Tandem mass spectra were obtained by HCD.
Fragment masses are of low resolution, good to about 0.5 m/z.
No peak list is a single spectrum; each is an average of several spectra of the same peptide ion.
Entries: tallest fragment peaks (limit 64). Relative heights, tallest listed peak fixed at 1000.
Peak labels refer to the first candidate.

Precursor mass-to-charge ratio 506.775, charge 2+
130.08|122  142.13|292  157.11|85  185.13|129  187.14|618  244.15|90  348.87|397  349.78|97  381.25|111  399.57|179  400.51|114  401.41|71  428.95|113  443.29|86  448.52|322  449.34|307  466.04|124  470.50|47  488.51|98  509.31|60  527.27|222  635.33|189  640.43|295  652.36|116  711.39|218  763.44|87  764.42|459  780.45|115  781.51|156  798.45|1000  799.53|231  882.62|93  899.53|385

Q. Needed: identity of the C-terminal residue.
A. That is lysine (K).

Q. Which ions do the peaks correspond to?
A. y4+ = 527.27; y5+ = 640.43; y6+ = 711.39; y7+ = 798.45; y8+ = 899.53; y1-NH3+ = 130.08; y3-NH3+ = 381.25; y4-H2O+ = 509.31; y7-H2O+ = 780.45; y7-NH3+ = 781.51; a2+ = 187.14; y7+ M+1 = 799.53

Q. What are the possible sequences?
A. ITSALENHK
Certainty: 99%